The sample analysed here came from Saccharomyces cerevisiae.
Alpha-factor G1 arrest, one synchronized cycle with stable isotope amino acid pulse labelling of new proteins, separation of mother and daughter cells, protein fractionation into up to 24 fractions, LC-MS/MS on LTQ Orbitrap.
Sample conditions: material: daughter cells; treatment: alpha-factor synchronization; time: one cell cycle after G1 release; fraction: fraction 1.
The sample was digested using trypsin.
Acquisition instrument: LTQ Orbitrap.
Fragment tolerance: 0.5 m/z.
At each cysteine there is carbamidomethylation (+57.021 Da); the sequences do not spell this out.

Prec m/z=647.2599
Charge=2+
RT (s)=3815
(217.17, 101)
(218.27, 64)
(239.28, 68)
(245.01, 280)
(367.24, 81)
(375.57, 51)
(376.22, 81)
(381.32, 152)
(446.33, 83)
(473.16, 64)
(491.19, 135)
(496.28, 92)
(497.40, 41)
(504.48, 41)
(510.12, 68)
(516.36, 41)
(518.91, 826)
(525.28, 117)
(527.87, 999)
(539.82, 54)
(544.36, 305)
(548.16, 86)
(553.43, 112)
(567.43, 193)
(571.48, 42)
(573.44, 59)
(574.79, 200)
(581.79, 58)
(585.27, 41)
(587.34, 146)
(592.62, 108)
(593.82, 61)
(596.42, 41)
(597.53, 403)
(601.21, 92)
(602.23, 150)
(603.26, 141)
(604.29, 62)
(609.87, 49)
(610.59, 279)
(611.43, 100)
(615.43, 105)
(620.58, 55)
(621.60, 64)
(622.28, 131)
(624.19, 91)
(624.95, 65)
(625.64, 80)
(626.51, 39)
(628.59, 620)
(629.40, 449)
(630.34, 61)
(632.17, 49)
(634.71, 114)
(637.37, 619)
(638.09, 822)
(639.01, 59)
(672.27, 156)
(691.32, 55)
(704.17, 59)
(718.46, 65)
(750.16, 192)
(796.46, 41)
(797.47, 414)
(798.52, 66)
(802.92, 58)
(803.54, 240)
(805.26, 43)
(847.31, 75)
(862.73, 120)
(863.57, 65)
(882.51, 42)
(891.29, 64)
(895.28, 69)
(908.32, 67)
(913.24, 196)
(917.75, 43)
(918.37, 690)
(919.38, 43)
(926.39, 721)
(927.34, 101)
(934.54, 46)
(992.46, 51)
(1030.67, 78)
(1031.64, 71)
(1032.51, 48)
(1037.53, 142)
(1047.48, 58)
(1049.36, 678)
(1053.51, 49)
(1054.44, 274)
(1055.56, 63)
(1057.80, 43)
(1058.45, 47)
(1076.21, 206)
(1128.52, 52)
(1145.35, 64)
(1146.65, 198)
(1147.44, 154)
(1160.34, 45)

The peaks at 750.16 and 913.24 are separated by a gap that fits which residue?
Measured gap 163.08 versus residue mass 163.06: a match to tyrosine (Y).

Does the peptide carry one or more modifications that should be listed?
Modifications to report: none.

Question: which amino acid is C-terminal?
Lysine (K).

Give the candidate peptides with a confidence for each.
* DEMDMQYYAK (almost certain, 99%)

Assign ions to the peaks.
[(217.17, "a2"), (245.01, "b2"), (473.16, "b4-H2O"), (491.19, "b4"), (525.28, "y8++"), (544.36, "y4"), (638.09, "precursor-H2O++"), (672.27, "y5"), (750.16, "b6"), (895.28, "b7-H2O"), (913.24, "b7"), (918.37, "y7"), (919.38, "y7 M+1"), (1049.36, "y8"), (1076.21, "b8"), (1160.34, "y9-H2O")]

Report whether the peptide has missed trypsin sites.
No.

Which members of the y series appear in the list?
y4, y5, y7 and y8.

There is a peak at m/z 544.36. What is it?
m/z 544.36 corresponds to y4, i.e. the last 4 residues (YYAK), charge 1+.

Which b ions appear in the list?
b2, b4, b6, b7 and b8.